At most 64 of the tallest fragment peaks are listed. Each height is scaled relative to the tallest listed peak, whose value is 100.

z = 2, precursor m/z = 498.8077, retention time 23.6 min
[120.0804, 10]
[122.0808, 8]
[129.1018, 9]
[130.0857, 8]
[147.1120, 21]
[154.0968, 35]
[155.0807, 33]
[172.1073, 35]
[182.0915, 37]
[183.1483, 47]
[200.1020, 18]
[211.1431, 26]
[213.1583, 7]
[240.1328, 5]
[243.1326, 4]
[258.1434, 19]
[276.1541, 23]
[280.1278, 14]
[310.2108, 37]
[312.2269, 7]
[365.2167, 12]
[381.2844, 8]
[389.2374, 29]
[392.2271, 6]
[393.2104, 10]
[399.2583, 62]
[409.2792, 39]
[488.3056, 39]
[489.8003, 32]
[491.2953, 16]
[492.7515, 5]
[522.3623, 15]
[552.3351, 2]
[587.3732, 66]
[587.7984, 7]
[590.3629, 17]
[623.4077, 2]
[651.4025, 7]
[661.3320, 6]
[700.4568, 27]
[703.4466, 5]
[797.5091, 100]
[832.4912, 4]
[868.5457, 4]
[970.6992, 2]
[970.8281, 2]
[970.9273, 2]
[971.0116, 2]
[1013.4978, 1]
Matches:
  QAPIVVIEK (99%)
Modified residues: none; Chemical formula: C46H81N11O13; Calculated monoisotopic mass: 995.6015 Da; Error: -0.7 ppm; Share of listed intensity explained: 85%; Bond coverage: 8 of 8; Protein match: TPR-like repeat-containing protein (SS50377_18160, V6LCW2); Protein positions: 392-400; Observed mass: 995.601 Da
Fragment annotation:
y1+ +K	147.1120
y2+ +E	276.1541
y3+ +I	389.2374
y4+ +V	488.3056
y5+ +V	587.3732
y6+ +I	700.4568
y7+ +P	797.5091
y7++	399.2583
y8+ +A	868.5457
b2+ +QA	200.1020
y1-H2O+	129.1018
y1-NH3+	130.0857
y2-H2O+	258.1434
b2-H2O+	182.0915
b3-NH3+	280.1278
b4-H2O+	392.2271
b4-NH3+	393.2104
b5-H2O+	491.2953
b6-H2O+	590.3629
b7-H2O+	703.4466
b8-H2O+	832.4912
a2+	172.1073
precursor-H2O++	489.8003
int(PI-CO)	183.1483
int(PI)	211.1431
int(IV)	213.1583
int(IE)	243.1326
int(PIV)	310.2108
int(IVV)	312.2269
int(PIVV)	409.2792
int(PIVVI)	522.3623
int(PIVVIE)	651.4025

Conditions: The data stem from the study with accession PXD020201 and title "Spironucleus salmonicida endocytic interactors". Origin (species): Spironucleus salmonicida. The study looks at the endocytic system of Giardia lamblia and related metamonads, including clathrin heavy chain (CHC) and light chain across lineages. For Spironucleus salmonicida, HA-tagged CHC interactors were identified by native (non-cross-linked) co-immunoprecipitation, with co-IPs from non-transgenic wild-type parasites as controls. Native anti-HA co-immunoprecipitation from wild-type and HA-CHC transgenic S. salmonicida trophozoites without cross-linking; SDS-PAGE, Instant blue staining, in-gel trypsin digestion; label-free LC-MS/MS on Orbitrap Fusion Lumos; Scaffold spectral-count filtering. The sample: extract: native anti-HA co-immunoprecipitation eluate. The peptides result from digestion with trypsin. The spectra were recorded on Orbitrap Fusion Lumos.